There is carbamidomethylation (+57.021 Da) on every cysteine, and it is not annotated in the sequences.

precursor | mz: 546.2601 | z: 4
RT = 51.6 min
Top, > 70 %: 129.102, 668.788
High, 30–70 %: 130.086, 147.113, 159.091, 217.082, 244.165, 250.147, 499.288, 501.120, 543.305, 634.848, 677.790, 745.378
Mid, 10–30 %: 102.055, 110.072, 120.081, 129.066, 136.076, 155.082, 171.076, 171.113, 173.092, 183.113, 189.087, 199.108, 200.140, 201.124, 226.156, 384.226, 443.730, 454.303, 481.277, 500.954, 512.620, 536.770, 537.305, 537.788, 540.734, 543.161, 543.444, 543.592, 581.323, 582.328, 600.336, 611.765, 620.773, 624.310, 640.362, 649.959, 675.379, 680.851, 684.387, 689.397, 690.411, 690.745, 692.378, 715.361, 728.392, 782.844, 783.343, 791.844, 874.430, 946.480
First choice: EAWQSHRTDENIDTPGTPK, probability 0.90
PTMs: none
Monoisotopic mass: 2181.0087 Da
Precursor mass error: +1.2 ppm
Cleavages seen: 7 of 18
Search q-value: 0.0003
Protein match: Aftiphilin (AFTPH, Q6ULP2)
Protein positions: 601-619
Identified fragments: b11-H2O 2+ 668.788, y1-H2O 129.102, y5 499.288, y1 147.113, b11 2+ 677.790, y2 244.165, y5 2+ 250.147, internal TD 217.082, imm(W) 159.091, y1-NH3 130.086, b10-H2O 2+ 611.765, y7 715.361, y5-H2O 481.277, y6 600.336, b13 2+ 791.844, y6-H2O 582.328, a1 102.055, internal TP-CO 171.113, imm(H) 110.072, b13-H2O 2+ M+1 783.343, a2 173.092, internal TD-CO 189.087, b13-H2O 2+ 782.844, y2-H2O 226.156, y4-H2O 384.226, internal PG 155.082, b10 2+ 620.773, internal TP 199.108

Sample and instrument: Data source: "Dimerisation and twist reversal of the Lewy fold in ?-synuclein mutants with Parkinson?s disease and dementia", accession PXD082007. The sample derives from Homo sapiens. Proteins were cut into peptides with trypsin. The data were collected using HCD fragmentation.